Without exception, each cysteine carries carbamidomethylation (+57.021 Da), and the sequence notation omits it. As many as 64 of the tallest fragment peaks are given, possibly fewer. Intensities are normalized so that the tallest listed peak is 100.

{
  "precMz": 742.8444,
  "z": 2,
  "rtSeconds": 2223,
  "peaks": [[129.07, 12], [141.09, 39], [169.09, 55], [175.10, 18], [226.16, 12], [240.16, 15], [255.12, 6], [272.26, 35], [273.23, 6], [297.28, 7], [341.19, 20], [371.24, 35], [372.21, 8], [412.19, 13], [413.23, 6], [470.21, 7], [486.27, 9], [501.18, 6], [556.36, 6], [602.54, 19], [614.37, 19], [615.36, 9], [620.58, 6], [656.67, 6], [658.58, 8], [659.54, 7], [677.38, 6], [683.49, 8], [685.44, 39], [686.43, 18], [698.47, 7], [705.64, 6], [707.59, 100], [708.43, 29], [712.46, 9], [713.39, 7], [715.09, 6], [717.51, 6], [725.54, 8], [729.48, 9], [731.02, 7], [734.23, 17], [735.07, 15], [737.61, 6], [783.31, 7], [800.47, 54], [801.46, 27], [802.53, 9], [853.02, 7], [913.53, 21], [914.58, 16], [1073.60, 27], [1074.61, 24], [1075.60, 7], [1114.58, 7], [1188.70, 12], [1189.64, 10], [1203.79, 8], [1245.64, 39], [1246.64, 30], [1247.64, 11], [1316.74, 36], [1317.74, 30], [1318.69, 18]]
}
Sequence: APAGDCLDAQDVPR
Match probability: 99%
Modified residues: only the fixed ones | Chemical formula: C60H97N19O23S | Mass error: +1.1 ppm | Intensity explained: 70% | Protein match: Uncharacterized protein (TGME49_213388, S8F8Y2) | Protein positions: 609-622 | Taxon: Toxoplasma gondii | Observed mass: 1483.674 Da | Order not shown by the fragments: none
Marked peaks: a_2 = 141.09 | b_2 = 169.09 | y_1 = 175.10 | b_3 = 240.16 | y_2-NH3 = 255.12 | y_2 = 272.26 | b_4 = 297.28 | y_3 = 371.24 | y_3 iso1 = 372.21 | b_5 = 412.19 | y_4 = 486.27 | y_5 = 614.37 | y_5 iso1 = 615.36 | y_6 = 685.44 | y_6 iso1 = 686.43 | y_13-H2O²⁺ = 698.47 | y_13²⁺ = 707.59 | parent-H2O²⁺ = 734.23 | y_7 = 800.47 | y_7 iso1 = 801.46 | y_8 = 913.53 | y_9 = 1073.60 | y_9 iso1 = 1074.61 | b_11 = 1114.58 | y_10 = 1188.70 | y_10 iso1 = 1189.64 | y_11 = 1245.64 | y_11 iso1 = 1246.64 | y_12 = 1316.74 | y_12 iso1 = 1317.74

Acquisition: In terms of species, the sample is from Toxoplasma gondii. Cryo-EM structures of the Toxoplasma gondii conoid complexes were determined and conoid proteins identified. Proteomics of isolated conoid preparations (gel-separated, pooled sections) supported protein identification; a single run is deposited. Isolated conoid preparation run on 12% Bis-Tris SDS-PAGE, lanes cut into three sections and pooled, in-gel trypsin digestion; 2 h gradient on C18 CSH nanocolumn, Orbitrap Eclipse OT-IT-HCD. Digestion enzyme: trypsin. Acquisition was done on Orbitrap Eclipse. MS2 resolution: low (0.5 m/z tolerance).